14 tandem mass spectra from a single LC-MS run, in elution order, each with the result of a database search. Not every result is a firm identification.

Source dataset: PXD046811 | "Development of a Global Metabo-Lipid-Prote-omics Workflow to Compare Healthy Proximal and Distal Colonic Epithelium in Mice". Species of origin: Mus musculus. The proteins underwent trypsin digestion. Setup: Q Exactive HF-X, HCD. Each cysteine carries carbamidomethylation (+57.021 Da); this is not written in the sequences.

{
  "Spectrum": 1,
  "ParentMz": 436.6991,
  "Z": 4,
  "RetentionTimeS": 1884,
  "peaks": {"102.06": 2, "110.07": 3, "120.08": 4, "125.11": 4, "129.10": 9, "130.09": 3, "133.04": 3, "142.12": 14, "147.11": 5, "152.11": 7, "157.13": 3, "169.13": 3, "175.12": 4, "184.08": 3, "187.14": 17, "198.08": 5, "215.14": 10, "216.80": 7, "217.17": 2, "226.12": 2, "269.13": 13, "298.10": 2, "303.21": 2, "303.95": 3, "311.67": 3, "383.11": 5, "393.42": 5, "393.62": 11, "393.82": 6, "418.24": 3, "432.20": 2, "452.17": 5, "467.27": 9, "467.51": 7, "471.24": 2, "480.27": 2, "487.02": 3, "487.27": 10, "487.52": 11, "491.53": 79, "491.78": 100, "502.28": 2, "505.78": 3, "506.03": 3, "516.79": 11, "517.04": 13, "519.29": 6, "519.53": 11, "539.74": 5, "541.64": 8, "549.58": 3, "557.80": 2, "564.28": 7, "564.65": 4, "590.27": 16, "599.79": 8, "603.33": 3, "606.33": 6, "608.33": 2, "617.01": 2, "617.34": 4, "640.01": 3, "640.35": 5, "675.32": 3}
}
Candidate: PCHGITCRPQETCK, probability 0.85
Matched intensity: 12% | Cleavages seen: 6 of 13 | Precursor neutral mass: 1742.767 Da | Peptide ends: one end was not made by the enzyme | Order not shown by the fragments: C2-H3, C7-C13
Ions assigned: {"E immonium": 102.06, "H immonium": 110.07, "y1-18": 129.10, "y1-17": 130.09, "C(cam) immonium": 133.04, "y1": 147.11, "b3^2": 198.08, "precursor-18^4": 432.20, "b4": 452.17, "y8^2": 539.74, "y13^3": 549.58, "y9^2": 590.27, "y11^2": 675.32}

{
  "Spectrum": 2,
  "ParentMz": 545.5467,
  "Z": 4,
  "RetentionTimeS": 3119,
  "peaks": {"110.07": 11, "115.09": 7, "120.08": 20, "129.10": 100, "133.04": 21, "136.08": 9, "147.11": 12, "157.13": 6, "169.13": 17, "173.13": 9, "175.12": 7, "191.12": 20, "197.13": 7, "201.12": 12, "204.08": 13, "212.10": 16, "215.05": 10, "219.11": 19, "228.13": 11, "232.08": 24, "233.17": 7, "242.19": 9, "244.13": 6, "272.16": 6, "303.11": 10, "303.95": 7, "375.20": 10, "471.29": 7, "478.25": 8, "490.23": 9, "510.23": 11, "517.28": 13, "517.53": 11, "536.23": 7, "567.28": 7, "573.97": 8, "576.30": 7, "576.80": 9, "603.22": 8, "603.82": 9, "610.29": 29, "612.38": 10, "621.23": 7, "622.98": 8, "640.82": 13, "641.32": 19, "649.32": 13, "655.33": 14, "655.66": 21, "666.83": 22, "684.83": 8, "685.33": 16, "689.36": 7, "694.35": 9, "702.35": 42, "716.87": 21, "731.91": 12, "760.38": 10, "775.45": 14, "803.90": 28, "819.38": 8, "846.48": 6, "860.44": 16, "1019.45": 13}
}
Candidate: IKAFLSSPEHVNRPIN[Deamidated]GNGK, probability 0.90; alternatively IKAFLSSPEHVNRPINGN[Deamidated]GK, probability 0.05
Matched intensity: 35% | Cleavages seen: 11 of 19 | Precursor neutral mass: 2178.158 Da | Order not shown by the fragments: P8-E9, H10-I15, G17-G19
Ions assigned for the leading candidate: {"H immonium": 110.07, "F immonium": 120.08, "y1-18": 129.10, "y1": 147.11, "b2": 242.19, "y4": 375.20, "y13^3": 478.25, "y5": 490.23, "y19^4": 517.28, "y19^4 13C": 517.53, "y16^3": 573.97, "y11^2": 603.82, "y17^3": 622.98, "y19^3": 689.36, "y13^2": 716.87, "y14^2": 760.38, "y15^2": 803.90, "y16^2": 860.44}

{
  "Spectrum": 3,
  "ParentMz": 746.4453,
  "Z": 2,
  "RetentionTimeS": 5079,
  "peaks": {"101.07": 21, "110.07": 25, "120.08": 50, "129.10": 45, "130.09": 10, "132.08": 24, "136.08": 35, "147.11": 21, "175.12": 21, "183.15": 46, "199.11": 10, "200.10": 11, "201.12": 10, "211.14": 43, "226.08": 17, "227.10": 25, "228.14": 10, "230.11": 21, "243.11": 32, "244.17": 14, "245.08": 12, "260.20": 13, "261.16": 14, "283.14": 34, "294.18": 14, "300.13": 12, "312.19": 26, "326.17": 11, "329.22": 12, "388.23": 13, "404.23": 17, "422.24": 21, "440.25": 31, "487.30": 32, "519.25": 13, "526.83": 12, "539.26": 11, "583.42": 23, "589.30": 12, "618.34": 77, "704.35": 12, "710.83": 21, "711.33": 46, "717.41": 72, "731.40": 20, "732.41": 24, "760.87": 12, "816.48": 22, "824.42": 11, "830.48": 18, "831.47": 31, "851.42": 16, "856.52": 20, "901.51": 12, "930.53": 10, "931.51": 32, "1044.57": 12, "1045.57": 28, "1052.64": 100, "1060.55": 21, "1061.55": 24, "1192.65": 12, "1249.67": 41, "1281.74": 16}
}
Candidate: PLTQPVSGEPLLLK, probability 0.99
Matched intensity: 30% | Cleavages seen: 7 of 13 | Precursor neutral mass: 1490.876 Da | Order not shown by the fragments: P1-L2, P5-V6, S7-E9, P10-L12
Ions assigned: {"Q immonium": 101.07, "y1-18": 129.10, "y1-17": 130.09, "y1": 147.11, "a2": 183.15, "b2": 211.14, "y2": 260.20, "b3-18": 294.18, "b3": 312.19, "b4-18": 422.24, "b4": 440.25, "y10^2": 526.83, "y5": 583.42, "y8": 856.52, "y10": 1052.64, "y12": 1281.74}

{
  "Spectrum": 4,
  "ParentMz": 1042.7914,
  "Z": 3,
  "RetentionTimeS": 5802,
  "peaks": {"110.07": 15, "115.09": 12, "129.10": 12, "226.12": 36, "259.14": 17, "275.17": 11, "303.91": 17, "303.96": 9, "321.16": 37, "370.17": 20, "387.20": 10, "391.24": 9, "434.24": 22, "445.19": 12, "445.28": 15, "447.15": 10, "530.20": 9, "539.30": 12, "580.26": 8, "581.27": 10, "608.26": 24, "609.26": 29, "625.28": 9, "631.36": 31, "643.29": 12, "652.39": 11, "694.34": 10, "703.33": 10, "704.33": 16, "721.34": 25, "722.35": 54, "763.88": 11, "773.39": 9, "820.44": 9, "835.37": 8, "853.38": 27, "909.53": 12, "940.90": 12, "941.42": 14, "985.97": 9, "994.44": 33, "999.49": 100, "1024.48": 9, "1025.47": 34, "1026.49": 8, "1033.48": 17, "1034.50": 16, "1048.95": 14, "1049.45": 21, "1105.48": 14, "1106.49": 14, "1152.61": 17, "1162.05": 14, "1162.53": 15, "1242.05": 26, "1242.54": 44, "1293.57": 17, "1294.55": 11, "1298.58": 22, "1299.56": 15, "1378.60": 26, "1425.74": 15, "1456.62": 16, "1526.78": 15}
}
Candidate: SGPQCLCLITDTHWYSGENCDWGIQK via the M+1 peak, probability 0.90
Matched intensity: 35% | Cleavages seen: 13 of 25 | Precursor neutral mass: 3125.352 Da (M+1 peak) | Order not shown by the fragments: S1-G2, P3-Q4, T10-D11, T12-W14, S16-D21, G23-I24, Q25-K26
Ions assigned: {"H immonium": 110.07, "y1-18": 129.10, "y2": 275.17, "b4": 370.17, "y7-17^2": 445.19, "y4": 445.28, "b5": 530.20, "b6-18": 625.28, "y5": 631.36, "b6": 643.29, "b14^2": 835.37, "y15^2": 940.90, "y24^3": 994.44, "y17^2": 1048.95, "y17^2 13C": 1049.45, "y18^2": 1105.48, "y19^2": 1162.05, "y20^2": 1242.05, "y20^2 13C": 1242.54, "y11": 1293.57, "y21^2": 1298.58, "y22^2": 1378.60, "y12": 1456.62}

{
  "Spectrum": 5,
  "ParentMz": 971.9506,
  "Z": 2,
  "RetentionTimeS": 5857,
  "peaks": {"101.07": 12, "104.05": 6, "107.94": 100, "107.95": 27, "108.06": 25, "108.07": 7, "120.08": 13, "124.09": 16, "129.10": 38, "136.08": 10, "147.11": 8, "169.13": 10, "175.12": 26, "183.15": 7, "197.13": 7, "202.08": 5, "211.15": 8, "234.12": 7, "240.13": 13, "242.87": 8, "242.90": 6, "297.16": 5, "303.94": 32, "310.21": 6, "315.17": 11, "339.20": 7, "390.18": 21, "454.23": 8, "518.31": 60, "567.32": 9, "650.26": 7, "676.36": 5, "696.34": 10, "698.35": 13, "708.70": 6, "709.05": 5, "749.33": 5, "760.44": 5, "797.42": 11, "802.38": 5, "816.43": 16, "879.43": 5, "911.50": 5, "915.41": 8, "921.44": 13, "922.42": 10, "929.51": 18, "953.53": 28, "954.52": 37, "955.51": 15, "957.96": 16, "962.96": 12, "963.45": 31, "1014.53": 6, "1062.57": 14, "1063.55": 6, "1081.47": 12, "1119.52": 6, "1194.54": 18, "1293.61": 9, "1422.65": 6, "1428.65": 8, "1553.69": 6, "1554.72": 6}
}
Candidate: NFQMEVLCGEENMLTK, probability 0.85
Matched intensity: 20% | Cleavages seen: 7 of 15 | Precursor neutral mass: 1941.887 Da | Order not shown by the fragments: N1-Q3, G9-T15
Ions assigned: {"Q immonium": 101.07, "M immonium": 104.05, "F immonium": 120.08, "y1-18": 129.10, "y1": 147.11, "a2": 234.12, "b3": 390.18, "b5": 650.26, "b6": 749.33, "y8": 921.44, "y9": 1081.47, "y10": 1194.54, "y11": 1293.61, "y12": 1422.65, "y13": 1553.69}

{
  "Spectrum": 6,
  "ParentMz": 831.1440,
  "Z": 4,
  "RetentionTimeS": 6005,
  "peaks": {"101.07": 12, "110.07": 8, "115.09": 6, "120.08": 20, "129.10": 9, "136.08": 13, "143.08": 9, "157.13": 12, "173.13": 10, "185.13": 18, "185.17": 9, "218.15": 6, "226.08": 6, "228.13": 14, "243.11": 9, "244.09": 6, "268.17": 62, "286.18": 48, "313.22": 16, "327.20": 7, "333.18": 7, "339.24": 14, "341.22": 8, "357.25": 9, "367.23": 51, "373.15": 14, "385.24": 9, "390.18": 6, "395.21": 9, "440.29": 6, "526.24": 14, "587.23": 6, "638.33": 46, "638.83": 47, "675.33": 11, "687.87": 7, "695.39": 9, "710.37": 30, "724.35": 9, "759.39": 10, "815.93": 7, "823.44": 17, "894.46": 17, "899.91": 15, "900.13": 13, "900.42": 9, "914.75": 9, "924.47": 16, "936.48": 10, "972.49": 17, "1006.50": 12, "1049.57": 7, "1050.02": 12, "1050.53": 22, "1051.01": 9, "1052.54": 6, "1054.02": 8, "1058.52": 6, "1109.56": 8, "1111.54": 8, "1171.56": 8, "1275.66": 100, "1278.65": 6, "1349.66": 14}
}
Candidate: QNFMTIDQDQSGTVEHHELSQAIALMGYR via the M+2 peak, probability 0.90
Matched intensity: 21% | Cleavages seen: 9 of 28 | Precursor neutral mass: 3320.547 Da (M+2 peak) | Order not shown by the fragments: Q1-N2, M4-T5, I6-Q8, D9-Q10, G12-I23, A24-L25, G27-R29
Ions assigned: {"a1": 101.07, "H immonium": 110.07, "F immonium": 120.08, "Y immonium": 136.08, "b2-17": 226.08, "b2": 243.11, "b3-17": 373.15, "b3": 390.18, "y3": 395.21, "y4": 526.24, "y6": 710.37, "y18^2": 1006.50, "y19^2": 1050.02, "y19^2 13C": 1050.53, "y21^2": 1171.56, "y24^2": 1349.66}

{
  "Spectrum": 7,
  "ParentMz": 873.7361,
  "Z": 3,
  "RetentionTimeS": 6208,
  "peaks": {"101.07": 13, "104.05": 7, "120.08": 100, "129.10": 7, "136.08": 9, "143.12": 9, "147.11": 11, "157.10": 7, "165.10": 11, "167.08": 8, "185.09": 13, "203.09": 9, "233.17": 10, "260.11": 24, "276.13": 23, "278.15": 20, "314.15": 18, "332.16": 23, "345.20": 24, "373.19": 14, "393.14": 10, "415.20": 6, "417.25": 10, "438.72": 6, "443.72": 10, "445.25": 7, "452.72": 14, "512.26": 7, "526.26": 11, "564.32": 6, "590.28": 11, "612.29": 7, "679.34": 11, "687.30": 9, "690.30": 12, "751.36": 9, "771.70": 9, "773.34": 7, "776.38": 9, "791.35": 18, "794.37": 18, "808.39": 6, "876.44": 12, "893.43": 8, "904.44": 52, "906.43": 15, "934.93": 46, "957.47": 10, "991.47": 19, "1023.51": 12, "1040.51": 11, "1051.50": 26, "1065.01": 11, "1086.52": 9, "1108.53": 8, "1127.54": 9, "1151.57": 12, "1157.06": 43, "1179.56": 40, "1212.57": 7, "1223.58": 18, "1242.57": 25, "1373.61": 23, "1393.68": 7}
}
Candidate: YDNLFETSFPYSMGWHGAPTGLK via the M+1 peak, probability 0.20; alternatively ASSGGFKFTFSHSPSATNGTNSTNSK, probability 0.10
Precursor neutral mass: 2618.186 Da (M+1 peak)
Ions assigned for the leading candidate: {"M immonium": 104.05, "F immonium": 120.08, "y1-18": 129.10, "Y immonium": 136.08, "y1": 147.11, "b3": 393.14, "y14^2": 751.36, "y12-18": 1223.58}

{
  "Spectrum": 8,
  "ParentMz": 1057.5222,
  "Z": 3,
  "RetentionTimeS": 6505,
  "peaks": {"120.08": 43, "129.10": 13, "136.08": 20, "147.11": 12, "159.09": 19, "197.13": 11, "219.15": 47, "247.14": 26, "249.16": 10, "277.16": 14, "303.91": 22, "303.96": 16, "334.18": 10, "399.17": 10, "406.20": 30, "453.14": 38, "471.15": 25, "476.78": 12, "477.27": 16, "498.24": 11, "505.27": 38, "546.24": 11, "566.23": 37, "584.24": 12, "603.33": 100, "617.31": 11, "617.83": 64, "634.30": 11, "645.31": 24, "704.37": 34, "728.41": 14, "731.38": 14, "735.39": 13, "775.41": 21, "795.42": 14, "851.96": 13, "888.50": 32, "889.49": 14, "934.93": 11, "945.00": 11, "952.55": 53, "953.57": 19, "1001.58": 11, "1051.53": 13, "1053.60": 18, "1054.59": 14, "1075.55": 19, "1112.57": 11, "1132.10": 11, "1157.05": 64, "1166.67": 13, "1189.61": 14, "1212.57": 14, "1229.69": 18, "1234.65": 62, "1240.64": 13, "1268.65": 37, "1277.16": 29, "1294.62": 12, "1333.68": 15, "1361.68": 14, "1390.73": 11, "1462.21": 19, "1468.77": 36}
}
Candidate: VFSN[Deamidated]GEGTDINFWIQAGVPGASLRDDLYK, probability 0.65; alternatively VFSNGEGTDINFWIQAGVPGASLRDDLYK via the M+1 peak, probability 0.25
Precursor neutral mass: 3169.545 Da
Ions assigned for the leading candidate: {"F immonium": 120.08, "y1-18": 129.10, "Y immonium": 136.08, "y1": 147.11, "W immonium": 159.09, "a2": 219.15, "b2": 247.14, "b3": 334.18, "y8^2": 505.27, "y11^2": 617.83, "y14^2": 731.38, "y15^2": 795.42, "y16^2": 851.96, "y17^2": 945.00, "precursor-18^3": 1051.53, "y19^2": 1075.55, "y20^2": 1132.10, "y21^2": 1189.61, "y11": 1234.65, "y23^2": 1268.65, "y25^2": 1361.68, "y13": 1390.73}

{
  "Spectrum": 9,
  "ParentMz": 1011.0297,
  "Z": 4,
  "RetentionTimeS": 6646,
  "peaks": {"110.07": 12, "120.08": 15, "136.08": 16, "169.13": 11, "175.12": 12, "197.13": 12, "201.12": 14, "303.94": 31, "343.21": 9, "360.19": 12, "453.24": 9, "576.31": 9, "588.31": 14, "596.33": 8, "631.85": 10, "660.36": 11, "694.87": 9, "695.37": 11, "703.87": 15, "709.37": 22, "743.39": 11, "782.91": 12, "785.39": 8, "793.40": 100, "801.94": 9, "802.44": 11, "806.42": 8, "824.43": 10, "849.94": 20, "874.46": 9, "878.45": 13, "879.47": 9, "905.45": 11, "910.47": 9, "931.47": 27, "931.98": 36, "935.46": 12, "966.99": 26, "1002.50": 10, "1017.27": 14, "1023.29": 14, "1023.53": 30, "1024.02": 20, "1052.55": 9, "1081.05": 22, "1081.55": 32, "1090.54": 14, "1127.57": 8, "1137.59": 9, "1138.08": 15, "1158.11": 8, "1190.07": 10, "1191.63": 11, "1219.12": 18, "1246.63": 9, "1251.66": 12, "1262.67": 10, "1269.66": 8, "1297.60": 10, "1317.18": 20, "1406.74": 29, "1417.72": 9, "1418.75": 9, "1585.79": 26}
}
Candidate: LSSGPSGRPAPLAAGSPVYLDLAYLPGGGAGHLDQNFFLR via the M+2 peak, probability 0.90
Matched intensity: 71% | Cleavages seen: 18 of 39 | Precursor neutral mass: 4040.090 Da (M+2 peak) | Order not shown by the fragments: L1-S2, S3-A10, P11-A13, P17-V18, P26-A30, G31-H32, L33-D34, Q35-L39
Ions assigned: {"H immonium": 110.07, "F immonium": 120.08, "Y immonium": 136.08, "PV-28 internal": 169.13, "y1": 175.12, "PV internal": 197.13, "b2": 201.12, "PVY internal": 360.19, "PVYLD internal": 588.31, "b13^2": 596.33, "b14^2": 631.85, "b15^2": 660.36, "b16-18^2": 694.87, "b16-17^2": 695.37, "b16^2": 703.87, "b17-18^2": 743.39, "y15^2": 793.40, "b18^2": 801.94, "b18^2 13C": 802.44, "y6": 824.43, "y16^2": 849.94, "b19-18^2": 874.46, "y24^3": 878.45, "b10": 910.47, "y17^2": 931.47, "y17^2 13C": 931.98, "y18^2": 966.99, "y19^2": 1023.53, "y8": 1052.55, "y20^2": 1081.05, "y20^2 13C": 1081.55, "y21^2": 1137.59, "y21^2 13C": 1138.08, "b13": 1191.63, "y22^2": 1219.12, "y10": 1246.63, "b14": 1262.67, "y24^2": 1317.18, "b16": 1406.74, "y15": 1585.79}

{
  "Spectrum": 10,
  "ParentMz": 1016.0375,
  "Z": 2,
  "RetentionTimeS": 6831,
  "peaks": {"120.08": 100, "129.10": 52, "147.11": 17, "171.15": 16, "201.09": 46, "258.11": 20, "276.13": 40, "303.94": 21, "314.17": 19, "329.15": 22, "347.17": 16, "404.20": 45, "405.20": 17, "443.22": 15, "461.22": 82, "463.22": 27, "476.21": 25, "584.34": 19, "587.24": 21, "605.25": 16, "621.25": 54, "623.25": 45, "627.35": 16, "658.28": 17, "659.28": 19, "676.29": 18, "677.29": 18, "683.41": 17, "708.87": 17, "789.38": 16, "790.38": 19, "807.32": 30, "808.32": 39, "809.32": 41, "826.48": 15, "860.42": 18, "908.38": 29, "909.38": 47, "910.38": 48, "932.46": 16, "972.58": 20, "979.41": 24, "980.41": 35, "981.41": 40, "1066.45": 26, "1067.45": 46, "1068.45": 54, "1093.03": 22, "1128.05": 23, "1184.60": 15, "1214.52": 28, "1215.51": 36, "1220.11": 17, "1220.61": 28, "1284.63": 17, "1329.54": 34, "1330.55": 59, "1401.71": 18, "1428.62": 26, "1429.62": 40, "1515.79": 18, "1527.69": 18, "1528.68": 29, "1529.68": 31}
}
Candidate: MGTLLLTVDEAPLSVEWR via the M+1 peak, probability 0.60
Precursor neutral mass: 2030.060 Da (M+1 peak)
Ions assigned: {"y12": 1401.71}

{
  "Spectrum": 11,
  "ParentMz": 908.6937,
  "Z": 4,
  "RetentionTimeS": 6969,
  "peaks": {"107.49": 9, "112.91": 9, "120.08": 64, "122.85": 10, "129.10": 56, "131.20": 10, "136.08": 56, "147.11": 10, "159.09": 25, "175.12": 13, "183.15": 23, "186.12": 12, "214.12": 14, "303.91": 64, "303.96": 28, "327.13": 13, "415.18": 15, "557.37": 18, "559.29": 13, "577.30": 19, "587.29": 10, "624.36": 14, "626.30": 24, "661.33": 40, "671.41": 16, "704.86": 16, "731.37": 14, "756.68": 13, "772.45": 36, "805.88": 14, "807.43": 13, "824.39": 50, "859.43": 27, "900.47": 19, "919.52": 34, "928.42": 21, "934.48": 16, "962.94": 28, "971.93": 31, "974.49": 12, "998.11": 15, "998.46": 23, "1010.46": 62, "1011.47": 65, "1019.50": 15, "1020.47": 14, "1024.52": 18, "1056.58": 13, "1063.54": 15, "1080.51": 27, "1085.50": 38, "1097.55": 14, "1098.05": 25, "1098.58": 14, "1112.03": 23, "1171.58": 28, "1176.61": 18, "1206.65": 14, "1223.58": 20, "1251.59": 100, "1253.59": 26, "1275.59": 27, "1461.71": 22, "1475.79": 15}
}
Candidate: VKFSDPGQPMSFVLEFHFEPN[Deamidated]DYFTNPVLTK, probability 0.45; alternatively VKFSDPGQPMSFVLEFHFEPNDYFTNPVLTK via the M+1 peak, probability 0.40
Precursor neutral mass: 3630.746 Da
Ions assigned for the leading candidate: {"F immonium": 120.08, "y1-18": 129.10, "Y immonium": 136.08, "y1": 147.11, "y5": 557.37, "b5-18": 559.29, "b5": 577.30, "y6": 671.41, "b7": 731.37, "y7": 772.45, "b8": 859.43, "y8": 919.52, "y18-18^2": 1097.55, "y18-18^2 13C": 1098.05, "b19^2": 1112.03, "b22^2": 1275.59}

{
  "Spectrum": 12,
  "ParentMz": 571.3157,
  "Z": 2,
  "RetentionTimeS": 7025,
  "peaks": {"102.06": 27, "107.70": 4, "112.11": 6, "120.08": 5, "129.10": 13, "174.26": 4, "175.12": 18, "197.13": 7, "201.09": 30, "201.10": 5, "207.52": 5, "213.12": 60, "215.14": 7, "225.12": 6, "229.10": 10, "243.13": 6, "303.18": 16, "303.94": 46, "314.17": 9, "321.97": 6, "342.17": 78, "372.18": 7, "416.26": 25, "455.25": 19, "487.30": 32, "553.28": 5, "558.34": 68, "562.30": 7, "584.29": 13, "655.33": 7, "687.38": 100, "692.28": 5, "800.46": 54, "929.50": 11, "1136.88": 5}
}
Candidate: [Formyl]-LAELEAALQR, probability 0.90
Matched intensity: 83% | Cleavages seen: 8 of 9 | Precursor neutral mass: 1140.617 Da | Order not shown by the fragments: L1-A2
Ions assigned: {"E immonium": 102.06, "y1": 175.12, "AE internal": 201.09, "b2": 213.12, "EL-28 internal": 215.14, "EL-18 internal": 225.12, "EL internal": 243.13, "y2": 303.18, "a3": 314.17, "b3": 342.17, "ELE internal": 372.18, "y3": 416.26, "b4": 455.25, "y4": 487.30, "y5": 558.34, "precursor-18^2": 562.30, "b5": 584.29, "b6": 655.33, "y6": 687.38, "y7": 800.46, "y8": 929.50}

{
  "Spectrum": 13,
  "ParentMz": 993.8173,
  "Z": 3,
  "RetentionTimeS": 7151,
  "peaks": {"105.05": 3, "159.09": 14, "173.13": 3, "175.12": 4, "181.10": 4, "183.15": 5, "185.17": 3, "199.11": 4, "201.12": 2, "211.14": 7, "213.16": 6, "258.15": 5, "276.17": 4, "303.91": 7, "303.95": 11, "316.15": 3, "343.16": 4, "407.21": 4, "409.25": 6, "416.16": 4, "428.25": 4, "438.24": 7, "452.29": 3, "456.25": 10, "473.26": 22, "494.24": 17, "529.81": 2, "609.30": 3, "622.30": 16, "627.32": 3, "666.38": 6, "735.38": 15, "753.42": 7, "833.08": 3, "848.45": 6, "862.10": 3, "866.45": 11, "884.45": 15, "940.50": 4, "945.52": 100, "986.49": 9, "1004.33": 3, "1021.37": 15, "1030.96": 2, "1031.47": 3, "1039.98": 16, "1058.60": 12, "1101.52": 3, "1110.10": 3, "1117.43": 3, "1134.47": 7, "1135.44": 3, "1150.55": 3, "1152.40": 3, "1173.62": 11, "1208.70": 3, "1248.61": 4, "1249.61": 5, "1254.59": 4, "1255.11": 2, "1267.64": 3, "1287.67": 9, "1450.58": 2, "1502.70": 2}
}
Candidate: SGLPTPLSMP[Oxidation]SSSSCWNDLPLLQSMTR via the M+1 peak, probability 0.85; alternatively SGLPTPLSM[Oxidation]PSSSSCWNDLPLLQSMTR via the M+1 peak, probability 0.05
Matched intensity: 67% | Cleavages seen: 14 of 26 | Precursor neutral mass: 2978.430 Da (M+1 peak) | Order not shown by the fragments: S1-L3, P4-T5, P6-L7, P10-W16, N17-D18, P20-L21
Ions assigned for the leading candidate: {"W immonium": 159.09, "LS-28 internal": 173.13, "y1": 175.12, "PT-18 internal": 181.10, "LP-28 internal": 183.15, "PT internal": 199.11, "LS internal": 201.12, "LP internal": 211.14, "b3": 258.15, "y2": 276.17, "NDL internal": 343.16, "y3": 407.21, "LPTP internal": 409.25, "WND internal": 416.16, "a5": 428.25, "b5-18": 438.24, "PLLQ internal": 452.29, "b5": 456.25, "y8^2": 473.26, "y4": 494.24, "y9^2": 529.81, "y5": 622.30, "PTPLSM internal": 627.32, "b7": 666.38, "y6": 735.38, "b8": 753.42, "b9-18": 866.45, "b9": 884.45, "y8": 945.52, "y9": 1058.60, "y11": 1287.67}

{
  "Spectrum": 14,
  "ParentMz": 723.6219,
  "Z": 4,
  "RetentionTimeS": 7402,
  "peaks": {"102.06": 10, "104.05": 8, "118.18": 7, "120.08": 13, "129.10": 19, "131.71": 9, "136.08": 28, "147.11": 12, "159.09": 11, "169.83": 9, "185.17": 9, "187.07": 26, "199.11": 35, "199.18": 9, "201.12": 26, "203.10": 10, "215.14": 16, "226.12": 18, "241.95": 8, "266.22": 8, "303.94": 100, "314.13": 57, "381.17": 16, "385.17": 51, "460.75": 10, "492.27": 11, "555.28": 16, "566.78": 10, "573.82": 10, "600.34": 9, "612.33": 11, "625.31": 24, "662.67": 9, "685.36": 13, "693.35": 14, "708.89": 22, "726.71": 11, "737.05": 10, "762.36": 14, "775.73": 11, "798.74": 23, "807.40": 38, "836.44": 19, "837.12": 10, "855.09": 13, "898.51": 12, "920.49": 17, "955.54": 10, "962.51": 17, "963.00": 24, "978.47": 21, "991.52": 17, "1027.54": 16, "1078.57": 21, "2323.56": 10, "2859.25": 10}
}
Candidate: [Formyl]-VADALANAAGHLDDLPGALSALSDLHAHK, probability 0.35
Precursor neutral mass: 2890.458 Da
Ions assigned: {"y1-18": 129.10, "y1": 147.11, "b2": 199.11, "PGA internal": 226.12, "b3": 314.13, "b4": 385.17, "y8^2": 460.75, "y4": 492.27, "y14^2": 708.89, "y22^3": 737.05, "y24^3": 798.74, "y25^3": 836.44, "y8": 920.49, "y10": 1078.57}